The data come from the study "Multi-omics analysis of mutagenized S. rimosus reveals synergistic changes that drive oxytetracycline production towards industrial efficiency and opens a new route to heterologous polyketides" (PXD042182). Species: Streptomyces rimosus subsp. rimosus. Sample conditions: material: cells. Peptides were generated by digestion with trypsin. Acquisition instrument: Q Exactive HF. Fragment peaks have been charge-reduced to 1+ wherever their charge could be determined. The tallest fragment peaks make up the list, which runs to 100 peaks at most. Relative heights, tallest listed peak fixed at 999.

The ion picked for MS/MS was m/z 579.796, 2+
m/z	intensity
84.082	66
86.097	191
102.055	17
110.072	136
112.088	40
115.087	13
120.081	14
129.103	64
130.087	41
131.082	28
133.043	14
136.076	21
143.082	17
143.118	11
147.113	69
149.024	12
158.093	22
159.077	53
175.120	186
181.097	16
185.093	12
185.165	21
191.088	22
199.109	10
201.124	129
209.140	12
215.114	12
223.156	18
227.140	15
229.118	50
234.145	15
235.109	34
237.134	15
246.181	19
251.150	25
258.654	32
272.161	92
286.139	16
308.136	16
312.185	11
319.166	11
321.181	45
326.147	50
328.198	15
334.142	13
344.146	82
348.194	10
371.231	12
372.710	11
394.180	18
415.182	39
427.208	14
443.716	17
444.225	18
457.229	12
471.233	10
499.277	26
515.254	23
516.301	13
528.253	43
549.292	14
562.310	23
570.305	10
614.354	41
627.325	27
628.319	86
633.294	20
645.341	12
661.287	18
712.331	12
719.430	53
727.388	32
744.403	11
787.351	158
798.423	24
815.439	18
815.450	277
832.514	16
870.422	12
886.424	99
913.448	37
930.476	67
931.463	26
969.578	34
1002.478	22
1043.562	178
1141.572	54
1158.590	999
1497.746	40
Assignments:
  86.10 imm. L/I
  102.06 imm. E
  112.09 imm. R-17
  158.09 y1-17
  175.12 y1
  201.12 a2
  229.12 b2
  286.14 internal-DAV
  344.15 b3
  372.71 y6^2
  415.18 b4
  457.23 y8-17^2
  471.23 internal-EANR
  499.28 y4-17
  516.30 y4
  628.32 y5-17
  645.34 y5
  727.39 y6-17
  798.42 y7-17
  815.45 y7
  913.45 y8-17
  930.48 y8
  1043.56 y9
  1158.59 parent
Ranked matches:
#1 DLDAVEANRR: secure
Mods: none
Chemical formula: C46H79N17O18
Calculated mass: 1157.5789 Da
Explained intensity: 57%
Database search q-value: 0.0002
Source protein: NB-ARC domain protein (SRIMR7_12925, A0ABY3YYC4)
Location: 125-134
Observed mass: 1157.577 Da